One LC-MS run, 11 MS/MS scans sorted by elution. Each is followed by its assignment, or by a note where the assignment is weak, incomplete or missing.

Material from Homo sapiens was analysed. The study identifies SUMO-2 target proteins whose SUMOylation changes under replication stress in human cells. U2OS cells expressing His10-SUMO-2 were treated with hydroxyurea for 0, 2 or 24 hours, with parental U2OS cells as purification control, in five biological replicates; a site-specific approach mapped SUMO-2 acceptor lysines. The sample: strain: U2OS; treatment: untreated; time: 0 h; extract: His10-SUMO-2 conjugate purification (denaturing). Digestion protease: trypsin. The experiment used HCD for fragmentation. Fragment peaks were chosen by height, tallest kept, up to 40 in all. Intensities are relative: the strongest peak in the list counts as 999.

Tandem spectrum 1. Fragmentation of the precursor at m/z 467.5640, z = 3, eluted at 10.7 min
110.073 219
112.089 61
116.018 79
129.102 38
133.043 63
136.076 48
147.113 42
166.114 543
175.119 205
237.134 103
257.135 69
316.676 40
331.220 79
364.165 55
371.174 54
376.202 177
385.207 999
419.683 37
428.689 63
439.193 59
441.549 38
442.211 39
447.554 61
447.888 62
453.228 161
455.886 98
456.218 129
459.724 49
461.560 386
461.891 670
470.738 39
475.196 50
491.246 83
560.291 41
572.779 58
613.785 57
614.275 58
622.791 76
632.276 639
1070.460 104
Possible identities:
* (carb)-GRYPDHSVDRR - 0.99
Identified fragments: 385.207 [y6 2+], 461.891 [precursor-NH3 3+], 632.276 [b5], 166.114 [y2 2+], 461.560 [precursor-H2O 3+], 110.073 [immonium H], 175.119 [y1], 376.202 [y6-H2O 2+], 1070.460 [b9], 491.246 [y8 2+], 331.220 [y2], 257.135 [b2], 428.689 [b7 2+], 439.193 [DHSV internal], 572.779 [y9 2+], 613.785 [b10 2+], 136.076 [immonium Y], 316.676 [y5 2+], 419.683 [b7-H2O 2+]

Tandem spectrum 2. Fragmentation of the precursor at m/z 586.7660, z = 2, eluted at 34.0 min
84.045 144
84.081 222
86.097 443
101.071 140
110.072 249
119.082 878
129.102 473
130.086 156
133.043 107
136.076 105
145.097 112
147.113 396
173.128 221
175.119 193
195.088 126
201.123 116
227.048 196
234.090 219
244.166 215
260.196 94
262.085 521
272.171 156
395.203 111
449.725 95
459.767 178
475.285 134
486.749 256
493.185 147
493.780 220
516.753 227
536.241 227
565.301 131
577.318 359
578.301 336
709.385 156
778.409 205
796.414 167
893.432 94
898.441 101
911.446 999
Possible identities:
* TC(cam)N(deam)SSFTNLK - 0.99
Identified fragments: 911.446 [y8], 262.085 [b2], 129.102 [y1-H2O], 86.097 [immonium L/I], 147.113 [y1], 536.241 [y9 2+], 84.081 [immonium K-NH3], 234.090 [a2], 778.409 [y7-H2O], 796.414 [y7], 709.385 [y6], 130.086 [y1-NH3], 475.285 [y4], 133.043 [immonium C(cam)], 260.196 [y2], 893.432 [y8-H2O]

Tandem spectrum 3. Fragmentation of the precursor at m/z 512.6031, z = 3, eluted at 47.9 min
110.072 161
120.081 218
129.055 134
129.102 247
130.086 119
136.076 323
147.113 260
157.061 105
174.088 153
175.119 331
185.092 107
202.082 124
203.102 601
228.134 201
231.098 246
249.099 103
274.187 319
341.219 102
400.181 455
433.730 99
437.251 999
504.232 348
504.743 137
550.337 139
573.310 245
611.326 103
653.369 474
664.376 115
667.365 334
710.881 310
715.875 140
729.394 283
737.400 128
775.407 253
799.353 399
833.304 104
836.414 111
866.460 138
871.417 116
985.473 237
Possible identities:
* NSLRVEGDNIYVR with an M+1 precursor - 0.90
Identified fragments: 437.251 [y3], 400.181 [GDNI internal], 667.365 [y11 2+], 175.119 [y1], 136.076 [immonium Y], 274.187 [y2], 710.881 [y12 2+], 985.473 [b9], 174.088 [a2], 550.337 [y4], 202.082 [b2], 871.417 [b8], 664.376 [y5]

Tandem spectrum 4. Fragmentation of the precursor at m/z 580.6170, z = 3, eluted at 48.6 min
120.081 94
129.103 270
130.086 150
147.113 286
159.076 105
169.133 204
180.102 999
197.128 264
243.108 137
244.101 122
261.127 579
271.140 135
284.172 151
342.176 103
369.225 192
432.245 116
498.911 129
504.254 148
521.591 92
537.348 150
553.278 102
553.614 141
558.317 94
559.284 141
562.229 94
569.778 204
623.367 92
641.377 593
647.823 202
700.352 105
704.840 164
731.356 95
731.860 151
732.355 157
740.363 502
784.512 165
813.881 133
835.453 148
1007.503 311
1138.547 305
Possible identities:
* LM(ox)ANGVMGDGHPLFHK - 0.99
Identified fragments: 641.377 [y5], 261.127 [b2], 740.363 [y14 2+], 1007.503 [y9], 1138.547 [y10], 147.113 [y1], 129.103 [y1-H2O], 197.128 [b2-CH4SO], 569.778 [y10 2+], 647.823 [y12 2+], 704.840 [y13 2+], 732.355 [y14-H2O 2+ 2nd isotope], 284.172 [y2], 731.860 [y14-H2O 2+ isotope], 130.086 [y1-NH3], 835.453 [y7], 504.254 [y9 2+], 559.284 [precursor-CH4SO 3+], 243.108 [ANG internal], 271.140 [NGV internal], 813.881 [y15 2+], 342.176 [ANGV internal], 731.356 [y14-H2O 2+], 120.081 [immonium F]

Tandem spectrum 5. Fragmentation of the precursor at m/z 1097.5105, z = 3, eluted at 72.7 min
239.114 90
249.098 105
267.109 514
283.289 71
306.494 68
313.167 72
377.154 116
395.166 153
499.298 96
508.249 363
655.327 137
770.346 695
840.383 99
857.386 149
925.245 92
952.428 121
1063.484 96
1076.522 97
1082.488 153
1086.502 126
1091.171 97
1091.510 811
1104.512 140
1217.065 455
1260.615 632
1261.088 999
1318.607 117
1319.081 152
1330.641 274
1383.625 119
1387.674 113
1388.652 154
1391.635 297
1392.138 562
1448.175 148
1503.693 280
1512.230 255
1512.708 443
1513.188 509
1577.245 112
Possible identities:
* HEQIFDSPQGPNFN(deam)GPHGPGNQSFSNPLNR - 0.40
* HEQIFDSPQGPNFNGPHGPGNQSFSNPLNR with an M+1 precursor - 0.40
* HEQIFDSPQGPN(deam)FNGPHGPGNQSFSNPLNR - 0.05
Identified fragments (first sequence): 1261.088 [y24 2+], 1091.510 [precursor-H2O 3+], 770.346 [b6], 1392.138 [y26 2+], 267.109 [b2], 1512.708 [y28 2+], 508.249 [b4], 1503.693 [y28-H2O 2+], 1330.641 [y12], 1082.488 [b9], 395.166 [b3], 857.386 [b7], 655.327 [b5], 952.428 [b17 2+], 1383.625 [y26-NH3 2+], 1318.607 [y25 2+], 377.154 [b3-H2O], 1387.674 [y13], 1577.245 [y29 2+], 249.098 [b2-H2O], 1076.522 [y20 2+], 499.298 [y4], 239.114 [a2]

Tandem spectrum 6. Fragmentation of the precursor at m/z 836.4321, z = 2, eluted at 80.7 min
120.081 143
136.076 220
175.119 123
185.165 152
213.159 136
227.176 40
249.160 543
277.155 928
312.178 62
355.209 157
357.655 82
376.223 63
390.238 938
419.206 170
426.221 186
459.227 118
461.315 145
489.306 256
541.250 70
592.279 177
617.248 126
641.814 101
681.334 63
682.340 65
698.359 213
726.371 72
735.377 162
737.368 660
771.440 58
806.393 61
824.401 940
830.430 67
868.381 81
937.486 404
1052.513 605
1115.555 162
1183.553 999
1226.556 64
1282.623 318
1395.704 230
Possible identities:
* YILVMDISPVDNHR - 0.99
Identified fragments: 1183.553 [y10], 824.401 [y7], 390.238 [b3], 277.155 [b2], 737.368 [y6], 1052.513 [y9], 249.160 [a2], 937.486 [y8], 1282.623 [y11], 489.306 [b4], 1395.704 [y12], 136.076 [immonium Y], 698.359 [y12 2+], 426.221 [y3], 592.279 [y10 2+], 735.377 [b6], 185.165 [LV-CO internal], 461.315 [a4], 213.159 [LV internal], 175.119 [y1], 459.227 [LVMD internal], 641.814 [y11 2+], 541.250 [y4], 312.178 [y2], 806.393 [y7-H2O], 227.176 [IL internal]

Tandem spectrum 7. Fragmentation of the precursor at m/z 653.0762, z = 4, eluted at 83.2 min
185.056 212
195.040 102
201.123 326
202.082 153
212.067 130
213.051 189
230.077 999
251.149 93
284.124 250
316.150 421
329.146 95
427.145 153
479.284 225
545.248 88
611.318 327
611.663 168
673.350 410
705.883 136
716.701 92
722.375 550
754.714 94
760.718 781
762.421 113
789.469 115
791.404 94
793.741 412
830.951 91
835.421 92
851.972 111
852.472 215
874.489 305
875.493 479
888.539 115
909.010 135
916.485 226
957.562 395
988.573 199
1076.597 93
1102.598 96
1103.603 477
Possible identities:
* DNVDFWGNHLTQSHPEVLGTTIK with an M+1 precursor - 0.90
Identified fragments: 230.077 [b2], 760.718 [y20 3+], 722.375 [y19 3+], 793.741 [y21 3+], 673.350 [y18 3+], 957.562 [y9], 916.485 [y17 2+], 479.284 [y9 2+], 213.051 [b2-NH3], 202.082 [a2], 427.145 [b4-NH3], 705.883 [y13 2+], 212.067 [b2-H2O], 762.421 [y14 2+], 329.146 [b3], 251.149 [HL internal], 830.951 [y15 2+]

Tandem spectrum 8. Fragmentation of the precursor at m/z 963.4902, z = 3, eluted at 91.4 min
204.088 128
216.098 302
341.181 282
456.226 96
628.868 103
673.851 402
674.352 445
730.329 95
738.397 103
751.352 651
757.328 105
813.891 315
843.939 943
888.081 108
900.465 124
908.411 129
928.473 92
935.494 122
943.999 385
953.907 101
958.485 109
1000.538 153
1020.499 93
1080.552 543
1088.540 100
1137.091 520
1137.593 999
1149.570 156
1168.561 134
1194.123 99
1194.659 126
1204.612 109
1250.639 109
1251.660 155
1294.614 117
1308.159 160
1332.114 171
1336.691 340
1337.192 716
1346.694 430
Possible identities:
* SQGNDILC(cam)LSLPDKPPPQPQQWNVR with an M+1 precursor - 0.90
Identified fragments: 1137.593 [y19 2+ isotope], 843.939 [y14 2+], 1337.192 [y23 2+ isotope], 1080.552 [y18 2+], 1137.091 [y19 2+], 674.352 [y11 2+ isotope], 1346.694 [y11], 673.851 [y11 2+], 943.999 [y16 2+], 1336.691 [y23 2+], 216.098 [b2], 341.181 [PDK internal], 1308.159 [y22 2+], 1000.538 [y17 2+], 935.494 [y16-NH3 2+], 1020.499 [b19-H2O 2+]

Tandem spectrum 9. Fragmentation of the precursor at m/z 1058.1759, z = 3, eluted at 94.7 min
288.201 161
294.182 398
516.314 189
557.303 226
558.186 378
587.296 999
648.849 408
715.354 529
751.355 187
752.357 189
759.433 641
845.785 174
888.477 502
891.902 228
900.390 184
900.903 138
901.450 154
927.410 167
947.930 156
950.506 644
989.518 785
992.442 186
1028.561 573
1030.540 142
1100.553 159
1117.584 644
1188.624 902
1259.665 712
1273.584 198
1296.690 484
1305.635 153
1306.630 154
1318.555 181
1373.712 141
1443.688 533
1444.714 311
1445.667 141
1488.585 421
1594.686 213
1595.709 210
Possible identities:
* GLDPNYHDSDSGETPLTLAAQTEGSVEVIR with an M+1 precursor - 0.90
Identified fragments: 1188.624 [y11], 989.518 [y9], 1259.665 [y12], 1117.584 [y10], 759.433 [y7], 1443.688 [y27 2+], 888.477 [y8], 1488.585 [b14], 516.314 [y4], 992.442 [b19 2+], 900.390 [b17 2+], 288.201 [y2], 1100.553 [y10-NH3], 947.930 [b18-H2O 2+]

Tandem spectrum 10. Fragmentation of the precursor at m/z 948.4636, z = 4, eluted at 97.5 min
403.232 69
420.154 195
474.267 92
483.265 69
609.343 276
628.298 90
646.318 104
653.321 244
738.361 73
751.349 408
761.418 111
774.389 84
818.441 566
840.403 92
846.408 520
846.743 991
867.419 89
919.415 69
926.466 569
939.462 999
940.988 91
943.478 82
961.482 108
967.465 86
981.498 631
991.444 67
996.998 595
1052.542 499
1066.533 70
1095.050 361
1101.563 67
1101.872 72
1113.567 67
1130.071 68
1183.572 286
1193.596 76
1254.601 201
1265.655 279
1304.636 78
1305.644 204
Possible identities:
* APGGLSYPAASPTPHAAFLADPVSNM(ox)AMAYGSSLAAQGK - 0.90
Identified fragments: 981.498 [y10], 996.998 [b21 2+], 818.441 [y9], 1052.542 [y11], 1095.050 [b23 2+], 1183.572 [y12], 1254.601 [y13], 420.154 [SNM(ox)A internal], 761.418 [y8], 646.318 [b7], 474.267 [y5], 628.298 [b7-H2O], 867.419 [b10-H2O], 1304.636 [b27 2+], 738.361 [b16 2+], 403.232 [y4], 483.265 [b6]

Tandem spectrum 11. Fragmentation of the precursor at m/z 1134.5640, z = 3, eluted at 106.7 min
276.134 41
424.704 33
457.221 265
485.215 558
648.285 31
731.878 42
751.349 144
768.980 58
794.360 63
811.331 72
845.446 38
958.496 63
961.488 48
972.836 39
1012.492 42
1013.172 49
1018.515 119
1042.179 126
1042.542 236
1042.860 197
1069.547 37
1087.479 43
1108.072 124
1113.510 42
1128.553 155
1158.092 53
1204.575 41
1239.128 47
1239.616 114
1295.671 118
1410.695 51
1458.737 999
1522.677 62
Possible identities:
* FEAHPNDLYVEGLPENIPFRSPSWYGIPR with an M+1 precursor - 0.90
Identified fragments: 1458.737 [y25 2+], 485.215 [b4], 457.221 [a4], 1128.553 [precursor-NH3 3+], 1108.072 [y19 2+], 1018.515 [y26 3+], 1295.671 [y22 2+], 811.331 [b7], 958.496 [y16 2+], 1239.128 [y21 2+], 1087.479 [b9], 731.878 [y12 2+], 1204.575 [b21-H2O 2+], 845.446 [y14 2+]